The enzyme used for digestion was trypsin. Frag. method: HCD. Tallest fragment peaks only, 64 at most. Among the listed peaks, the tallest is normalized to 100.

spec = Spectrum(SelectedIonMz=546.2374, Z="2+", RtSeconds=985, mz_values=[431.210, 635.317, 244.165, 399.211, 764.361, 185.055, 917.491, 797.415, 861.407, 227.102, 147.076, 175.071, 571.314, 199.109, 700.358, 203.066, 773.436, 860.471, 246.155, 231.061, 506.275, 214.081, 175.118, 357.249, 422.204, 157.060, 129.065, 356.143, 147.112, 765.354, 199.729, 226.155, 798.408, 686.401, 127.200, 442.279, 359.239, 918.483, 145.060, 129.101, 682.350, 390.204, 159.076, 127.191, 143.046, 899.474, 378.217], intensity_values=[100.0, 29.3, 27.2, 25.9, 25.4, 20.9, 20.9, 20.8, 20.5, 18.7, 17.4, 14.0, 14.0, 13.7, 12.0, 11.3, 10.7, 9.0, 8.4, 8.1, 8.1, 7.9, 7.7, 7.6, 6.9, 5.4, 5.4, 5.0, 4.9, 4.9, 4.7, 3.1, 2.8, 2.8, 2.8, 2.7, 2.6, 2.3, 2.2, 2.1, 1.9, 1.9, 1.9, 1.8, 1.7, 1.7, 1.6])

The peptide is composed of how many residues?
Residues: 9.

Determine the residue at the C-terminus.
Residue: arginine (R).

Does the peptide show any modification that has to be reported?
The answer is yes: oxidation on M6.

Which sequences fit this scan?
DDPEEM[Oxidation]IAR (99%)

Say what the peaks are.
| m/z | ion |
|---|---|
| 175.118 | y1+ |
| 199.109 | internal PE-CO |
| 203.066 | a2+ |
| 227.102 | internal PE |
| 231.061 | b2+ |
| 246.155 | y2+ |
| 356.143 | internal PEE |
| 359.239 | y3+ |
| 399.211 | y7-CH4SO++ |
| 422.204 | y7-H2O++ |
| 431.210 | y7++ |
| 442.279 | y4-CH4SO+ |
| 506.275 | y4+ |
| 635.317 | y5+ |
| 700.358 | y6-CH4SO+ |
| 764.361 | y6+ |
| 797.415 | y7-CH4SO+ |
| 861.407 | y7+ |

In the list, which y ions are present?
y1, y2, y3, y4, y5, y6 and y7.

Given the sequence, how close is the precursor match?
Theoretical m/z 546.2373; mass error +0.1 ppm.

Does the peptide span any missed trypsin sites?
Zero missed sites.